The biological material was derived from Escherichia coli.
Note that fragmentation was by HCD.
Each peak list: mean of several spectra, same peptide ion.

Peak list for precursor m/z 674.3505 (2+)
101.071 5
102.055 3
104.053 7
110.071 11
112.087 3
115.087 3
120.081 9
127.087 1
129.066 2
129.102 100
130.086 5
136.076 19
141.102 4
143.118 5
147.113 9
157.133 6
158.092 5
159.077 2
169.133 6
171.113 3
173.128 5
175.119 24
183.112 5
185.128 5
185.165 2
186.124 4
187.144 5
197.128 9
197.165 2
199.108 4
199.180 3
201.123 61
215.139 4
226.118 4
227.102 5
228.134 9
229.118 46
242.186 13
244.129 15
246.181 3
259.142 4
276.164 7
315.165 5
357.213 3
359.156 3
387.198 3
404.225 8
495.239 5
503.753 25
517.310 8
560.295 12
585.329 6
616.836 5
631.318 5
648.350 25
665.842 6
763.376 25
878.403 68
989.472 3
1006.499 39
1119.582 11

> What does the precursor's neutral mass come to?
The expression (m/z − 1.00728) × 2 evaluates to 1346.686 Da.

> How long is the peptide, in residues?
11 residues.

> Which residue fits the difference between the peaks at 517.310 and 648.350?
With a residue mass of 131.040, methionine (M) matches the gap of 131.040.

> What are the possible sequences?
1. DLLKDDMIQTR: 0.99

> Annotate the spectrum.
101.071 Q immonium; 104.053 M immonium; 112.087 R-NH3 immonium; 158.092 y(1)-NH3; 175.119 y(1); 201.123 a(2); 229.118 b(2); 242.186 LK internal; 244.129 KD internal; 259.142 y(2)-NH3; 276.164 y(2); 357.213 LKD internal; 359.156 KDD internal; 387.198 y(3)-NH3; 404.225 y(3); 495.239 y(8)-NH3++; 503.753 y(8)++; 517.310 y(4); 560.295 y(9)++; 585.329 b(5); 616.836 y(10)++; 631.318 y(5)-NH3; 648.350 y(5); 665.842 p-NH3++; 763.376 y(6); 878.403 y(7); 989.472 y(8)-NH3; 1006.499 y(8); 1119.582 y(9)

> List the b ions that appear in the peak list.
b2 and b5.